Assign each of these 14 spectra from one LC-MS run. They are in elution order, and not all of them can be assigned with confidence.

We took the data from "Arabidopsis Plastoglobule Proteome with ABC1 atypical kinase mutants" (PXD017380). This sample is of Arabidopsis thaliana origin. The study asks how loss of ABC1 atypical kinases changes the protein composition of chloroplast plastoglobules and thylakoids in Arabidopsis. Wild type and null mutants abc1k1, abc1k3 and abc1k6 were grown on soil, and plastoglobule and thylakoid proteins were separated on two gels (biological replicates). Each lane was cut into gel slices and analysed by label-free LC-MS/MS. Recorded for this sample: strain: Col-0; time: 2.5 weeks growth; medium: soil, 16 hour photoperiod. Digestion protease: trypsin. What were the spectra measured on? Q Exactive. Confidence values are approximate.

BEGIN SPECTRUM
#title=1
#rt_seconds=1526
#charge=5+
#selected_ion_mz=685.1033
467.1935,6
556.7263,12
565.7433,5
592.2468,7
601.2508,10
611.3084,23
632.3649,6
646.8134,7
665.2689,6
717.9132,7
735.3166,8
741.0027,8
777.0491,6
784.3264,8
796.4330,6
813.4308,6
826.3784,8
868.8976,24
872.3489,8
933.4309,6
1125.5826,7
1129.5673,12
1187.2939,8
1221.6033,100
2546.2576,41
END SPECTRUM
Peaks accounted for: {"556.7263": "b13-18^2", "592.2468": "b14-18^2", "601.2508": "b14^2", "611.3084": "y10^2", "632.3649": "y5", "646.8134": "y11^2", "735.3166": "b18^2", "741.0027": "y22^3", "868.8976": "y16^2", "872.3489": "b9", "933.4309": "y17^2", "1221.6033": "y10"}
Suggested sequence: IGEHM(+15.99)SGGSGGGSAPGGGSEGGSDQAPEAEYEEVKK (0.60); or none of these (0.40)

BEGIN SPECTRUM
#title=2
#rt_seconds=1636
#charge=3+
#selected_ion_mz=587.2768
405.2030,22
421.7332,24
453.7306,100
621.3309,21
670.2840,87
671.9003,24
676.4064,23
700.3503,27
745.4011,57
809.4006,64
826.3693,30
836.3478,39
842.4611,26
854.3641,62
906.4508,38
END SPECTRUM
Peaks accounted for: {"405.2030": "y6^2", "421.7332": "y7-64^2", "453.7306": "y7^2", "670.2840": "b6", "745.4011": "y6-64", "809.4006": "y6", "826.3693": "a8", "836.3478": "b8-18", "854.3641": "b8", "906.4508": "y7"}
Suggested sequence: RPGDEDPSPPYNM(+15.99)LR (0.60); or none of these (0.40)

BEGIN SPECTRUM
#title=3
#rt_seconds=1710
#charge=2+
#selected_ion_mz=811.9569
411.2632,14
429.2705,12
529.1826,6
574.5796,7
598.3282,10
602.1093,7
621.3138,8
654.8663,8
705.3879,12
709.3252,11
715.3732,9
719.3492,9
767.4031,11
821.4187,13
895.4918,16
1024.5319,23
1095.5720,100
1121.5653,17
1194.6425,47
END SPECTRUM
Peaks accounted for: {"411.2632": "b4-18", "429.2705": "b4", "767.4031": "y6", "895.4918": "y7", "1024.5319": "y8", "1095.5720": "y9", "1194.6425": "y10"}
Suggested sequence: ITTLVAEKESYIQK (0.90)
Chemical formula: C73H123N17O24 | Theoretical neutral mass: 1621.8927 Da | Precursor mass error: +4.0 ppm | Cleavages seen: 5 of 13

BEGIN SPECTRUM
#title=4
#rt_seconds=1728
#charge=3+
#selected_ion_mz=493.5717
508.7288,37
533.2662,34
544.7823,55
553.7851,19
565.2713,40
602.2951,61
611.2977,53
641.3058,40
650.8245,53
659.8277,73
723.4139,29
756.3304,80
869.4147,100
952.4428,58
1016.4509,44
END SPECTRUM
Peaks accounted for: {"508.7288": "y8^2", "565.2713": "y9^2", "641.3058": "y5", "756.3304": "y6", "869.4147": "y7", "1016.4509": "y8"}
Suggested sequence: YSVIM(+15.99)IDEAHER (0.45); or YSVIM(+15.99)LDEAHER (0.45)

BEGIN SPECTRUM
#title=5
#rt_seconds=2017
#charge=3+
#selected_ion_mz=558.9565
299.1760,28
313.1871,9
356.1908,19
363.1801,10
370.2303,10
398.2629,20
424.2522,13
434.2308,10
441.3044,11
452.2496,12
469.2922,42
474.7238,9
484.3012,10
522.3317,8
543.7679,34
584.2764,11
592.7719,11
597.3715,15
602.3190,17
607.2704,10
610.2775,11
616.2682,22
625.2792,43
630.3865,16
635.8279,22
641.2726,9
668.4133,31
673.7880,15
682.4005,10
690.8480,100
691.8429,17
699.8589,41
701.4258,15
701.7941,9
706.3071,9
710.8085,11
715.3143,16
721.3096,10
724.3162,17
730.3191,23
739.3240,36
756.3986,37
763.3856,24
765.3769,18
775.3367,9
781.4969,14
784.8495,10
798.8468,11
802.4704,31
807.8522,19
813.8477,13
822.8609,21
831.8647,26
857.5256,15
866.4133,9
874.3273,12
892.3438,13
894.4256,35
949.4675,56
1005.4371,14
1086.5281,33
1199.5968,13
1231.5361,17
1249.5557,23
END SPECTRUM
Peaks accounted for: {"313.1871": "int. LQA", "434.2308": "y4", "543.7679": "y9^2", "635.8279": "y11^2", "690.8480": "y12-18^2", "691.8429": "b12-17^2", "699.8589": "y12^2", "756.3986": "y13^2", "763.3856": "y7", "949.4675": "y8", "1086.5281": "y9"}
Suggested sequence: YLQALHWETVASEK (0.99)
Chemical formula: C77H115N19O23 | Theoretical neutral mass: 1673.8413 Da | Precursor mass error: +3.8 ppm | Cleavages seen: 7 of 13 | From protein: Probable methyltransferase PMT8 (At1g04430, Q940J9) | Organism: Arabidopsis thaliana
Further peaks fit a co-eluting peptide: KLSDSAYEIALSHIK (3+, m/z 558.98): y5 597.3715, b6 602.3190, y6 668.4133, b7 765.3769, y7 781.4969, b8 894.4256

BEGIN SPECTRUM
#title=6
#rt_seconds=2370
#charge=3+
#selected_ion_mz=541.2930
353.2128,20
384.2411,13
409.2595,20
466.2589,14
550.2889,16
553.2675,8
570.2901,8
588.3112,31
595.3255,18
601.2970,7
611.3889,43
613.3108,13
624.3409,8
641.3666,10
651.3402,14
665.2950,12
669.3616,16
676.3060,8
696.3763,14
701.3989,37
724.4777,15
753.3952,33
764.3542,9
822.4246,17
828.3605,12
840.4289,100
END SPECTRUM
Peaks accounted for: {"595.3255": "y4", "641.3666": "a7", "669.3616": "b7", "696.3763": "y5", "753.3952": "y6", "822.4246": "y7-18", "840.4289": "y7"}
Suggested sequence: INGLVDGISGTWYVK (0.90)
Chemical formula: C75H116N18O22 | Theoretical neutral mass: 1620.8512 Da | Precursor mass error: +3.7 ppm | Cleavages seen: 5 of 14

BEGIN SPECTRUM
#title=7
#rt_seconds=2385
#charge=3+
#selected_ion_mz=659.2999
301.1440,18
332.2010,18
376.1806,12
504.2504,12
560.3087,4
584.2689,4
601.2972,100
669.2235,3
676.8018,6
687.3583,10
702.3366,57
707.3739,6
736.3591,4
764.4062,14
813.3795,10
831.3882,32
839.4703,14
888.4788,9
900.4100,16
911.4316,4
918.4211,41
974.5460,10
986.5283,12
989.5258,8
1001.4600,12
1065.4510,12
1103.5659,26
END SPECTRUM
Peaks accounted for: {"332.2010": "b3", "504.2504": "y4", "560.3087": "b5", "584.2689": "y5-17", "601.2972": "y5", "702.3366": "y6", "707.3739": "b6", "764.4062": "b7", "813.3795": "y7-18", "831.3882": "y7", "900.4100": "y8-18", "911.4316": "b8", "918.4211": "y8", "1001.4600": "y9-64", "1065.4510": "y9"}
Suggested sequence: LAFLDFGM(+15.99)M(+15.99)SETPEEAR (0.99)
Chemical formula: C85H130N20O30S2 | Theoretical neutral mass: 1974.8703 Da | Precursor mass error: +3.8 ppm | Cleavages seen: 10 of 16

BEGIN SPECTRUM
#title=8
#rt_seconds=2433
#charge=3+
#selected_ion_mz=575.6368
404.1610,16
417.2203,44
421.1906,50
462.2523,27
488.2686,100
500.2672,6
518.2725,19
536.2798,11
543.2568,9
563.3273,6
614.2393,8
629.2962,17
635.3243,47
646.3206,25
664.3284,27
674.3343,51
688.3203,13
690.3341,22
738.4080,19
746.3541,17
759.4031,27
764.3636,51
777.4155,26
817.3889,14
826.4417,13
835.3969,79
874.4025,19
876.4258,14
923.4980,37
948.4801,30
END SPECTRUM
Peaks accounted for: {"404.1610": "y3-17", "421.1906": "y3", "635.3243": "y5", "646.3206": "b6-18", "664.3284": "b6", "746.3541": "y6-18", "759.4031": "b7-18", "764.3636": "y6", "777.4155": "b7", "817.3889": "y7-18", "835.3969": "y7", "948.4801": "y8"}
Suggested sequence: QSAYTLLLAETIC(+57.02)NK (0.90)
Chemical formula: C75H125N19O25S | Theoretical neutral mass: 1723.8815 Da | Precursor mass error: +4.1 ppm | Cleavages seen: 6 of 14

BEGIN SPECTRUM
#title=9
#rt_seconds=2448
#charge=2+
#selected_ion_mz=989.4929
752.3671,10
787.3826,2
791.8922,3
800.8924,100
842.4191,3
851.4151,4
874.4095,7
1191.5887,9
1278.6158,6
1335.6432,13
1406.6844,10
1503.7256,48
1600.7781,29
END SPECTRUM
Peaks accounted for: {"752.3671": "y15^2", "787.3826": "y7", "791.8922": "y16-18^2", "800.8924": "y16^2", "842.4191": "y17-18^2", "851.4151": "y17^2", "874.4095": "y8", "1278.6158": "y12", "1335.6432": "y13", "1406.6844": "y14", "1503.7256": "y15", "1600.7781": "y16"}
Suggested sequence: LYTPPAGSGFISGFSSFSR (0.90)
Chemical formula: C92H132N22O27 | Theoretical neutral mass: 1976.9632 Da | Precursor mass error: +4.1 ppm | Cleavages seen: 8 of 18

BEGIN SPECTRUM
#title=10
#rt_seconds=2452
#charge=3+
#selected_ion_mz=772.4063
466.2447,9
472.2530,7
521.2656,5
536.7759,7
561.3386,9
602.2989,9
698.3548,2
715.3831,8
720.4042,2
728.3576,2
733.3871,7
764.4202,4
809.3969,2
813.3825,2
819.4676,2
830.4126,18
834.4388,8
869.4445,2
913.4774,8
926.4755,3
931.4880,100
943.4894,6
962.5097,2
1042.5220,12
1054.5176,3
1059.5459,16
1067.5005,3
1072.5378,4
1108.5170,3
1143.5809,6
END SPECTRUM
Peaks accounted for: {"466.2447": "y9^2", "561.3386": "y5", "602.2989": "b5", "698.3548": "b6-17", "715.3831": "b6", "733.3871": "y7", "813.3825": "b7-17", "830.4126": "b7", "834.4388": "y8", "913.4774": "y9-18", "926.4755": "b8-17", "931.4880": "y9", "943.4894": "b8", "962.5097": "y18-17^2", "1042.5220": "y10-17", "1059.5459": "y10", "1072.5378": "b9", "1143.5809": "b10"}
Suggested sequence: VM(+15.99)QNLIDLEALQPTGDLSSVR (0.99)
Chemical formula: C98H167N27O35S | Theoretical neutral mass: 2314.1839 Da | Precursor mass error: +5.7 ppm | Cleavages seen: 11 of 20

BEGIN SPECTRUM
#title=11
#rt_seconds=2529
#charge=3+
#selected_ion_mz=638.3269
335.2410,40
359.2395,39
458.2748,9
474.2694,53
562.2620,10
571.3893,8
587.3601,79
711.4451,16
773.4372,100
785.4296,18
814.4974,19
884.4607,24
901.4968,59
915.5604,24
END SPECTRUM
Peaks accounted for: {"359.2395": "y3", "474.2694": "y4", "562.2620": "b5-17", "587.3601": "y5", "773.4372": "y6", "884.4607": "y7-17", "901.4968": "y7"}
Suggested sequence: TLNSYFGTQQWIDLAR (0.90)
Chemical formula: C87H129N23O26 | Theoretical neutral mass: 1911.9479 Da | Precursor mass error: +5.7 ppm | Cleavages seen: 5 of 15

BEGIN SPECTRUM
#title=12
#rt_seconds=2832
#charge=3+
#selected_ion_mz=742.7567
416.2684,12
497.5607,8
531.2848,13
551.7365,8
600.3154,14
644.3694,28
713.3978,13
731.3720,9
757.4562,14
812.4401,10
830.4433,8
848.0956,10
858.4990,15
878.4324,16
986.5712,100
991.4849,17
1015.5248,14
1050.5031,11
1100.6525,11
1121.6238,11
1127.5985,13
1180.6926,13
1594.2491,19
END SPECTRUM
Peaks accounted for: {"416.2684": "y3", "531.2848": "y4", "644.3694": "y5", "757.4562": "y6", "858.4990": "y7", "986.5712": "y9", "1127.5985": "b12"}
Suggested sequence: TTLAM(+15.99)GIVGPGLIGATLLDQLR (0.90)
Chemical formula: C98H172N26O30S | Theoretical neutral mass: 2225.2453 Da | Precursor mass error: +1.3 ppm | Cleavages seen: 7 of 21

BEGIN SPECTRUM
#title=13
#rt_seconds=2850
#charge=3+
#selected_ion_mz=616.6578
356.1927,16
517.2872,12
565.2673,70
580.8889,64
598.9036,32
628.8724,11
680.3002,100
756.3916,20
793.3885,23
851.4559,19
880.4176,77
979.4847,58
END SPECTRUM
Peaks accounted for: {"356.1927": "int. LNQ", "565.2673": "y5", "680.3002": "y6", "756.3916": "b7", "793.3885": "y7", "851.4559": "b8-18", "880.4176": "y8", "979.4847": "y9"}
Suggested sequence: DATLNQLLVSLDGFEGR (0.90)
Chemical formula: C80H130N22O28 | Theoretical neutral mass: 1846.9425 Da | Precursor mass error: +4.9 ppm | Cleavages seen: 6 of 16

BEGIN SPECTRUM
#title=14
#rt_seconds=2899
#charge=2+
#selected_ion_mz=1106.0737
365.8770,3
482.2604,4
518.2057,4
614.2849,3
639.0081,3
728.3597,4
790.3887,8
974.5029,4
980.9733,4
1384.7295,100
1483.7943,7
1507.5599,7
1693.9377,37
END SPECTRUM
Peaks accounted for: {"482.2604": "int. PALEA", "518.2057": "b5", "728.3597": "b7", "790.3887": "y7", "974.5029": "y9", "1384.7295": "y13", "1483.7943": "y14", "1693.9377": "y16"}
Suggested sequence: DTDVSPIVPALEAIWQNSAGK (0.90)
Chemical formula: C98H155N25O33 | Theoretical neutral mass: 2210.1219 Da | Precursor mass error: +4.9 ppm | Cleavages seen: 5 of 20